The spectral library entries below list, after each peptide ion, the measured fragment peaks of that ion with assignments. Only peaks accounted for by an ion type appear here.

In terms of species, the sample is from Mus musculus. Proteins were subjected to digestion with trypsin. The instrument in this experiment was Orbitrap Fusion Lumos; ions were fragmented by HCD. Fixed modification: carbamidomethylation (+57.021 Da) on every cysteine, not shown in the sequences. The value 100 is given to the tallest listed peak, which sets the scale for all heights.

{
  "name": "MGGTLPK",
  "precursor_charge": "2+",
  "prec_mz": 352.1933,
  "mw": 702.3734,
  "peaks": [[129.1022, 14, "y1-H2O"], [130.0864, 4, "y1-NH3"], [147.1128, 12, "y1"], [161.0739, 3, "a2"], [189.0693, 5, "b2"], [198.0872, 6, "GGT-H2O internal"], [216.0976, 13, "GGT internal"], [226.1546, 17, "y2-H2O"], [227.1369, 2, "y2-NH3"], [244.1653, 100, "y2"], [246.0908, 2, "b3"], [329.1263, 2, "b4-H2O"], [329.1848, 2, "GGTL internal"], [357.2501, 5, "y3"], [554.3318, 3, "y6-H2O"], [572.3396, 43, "y6"]]
}
Assignment confidence: confident

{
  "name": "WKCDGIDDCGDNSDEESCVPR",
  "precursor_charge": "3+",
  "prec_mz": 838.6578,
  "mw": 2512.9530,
  "peaks": [[159.0919, 29, "immonium W"], [175.1180, 12, "y1"], [255.1440, 14, "y2-NH3"], [272.1718, 100, "y2"], [276.0638, 11, "CD internal"], [298.1538, 31, "b2-NH3"], [315.1792, 13, "b2"], [333.0871, 25, "CDG internal"], [371.2390, 18, "y3"], [531.2676, 29, "y4"], [590.2379, 12, "b4"], [618.3010, 94, "y5"], [729.3336, 19, "y6-H2O"], [743.3153, 14, "b6-NH3"], [747.3459, 60, "y6"], [760.3429, 21, "b6"], [858.3712, 23, "y7-H2O"], [875.3657, 17, "b7"], [876.3860, 66, "y7"], [990.3929, 18, "b8"], [991.4030, 72, "y8"], [1078.4412, 53, "y9"], [1192.4851, 23, "y10"], [1364.5298, 20, "y12"]]
}
Assignment confidence: confident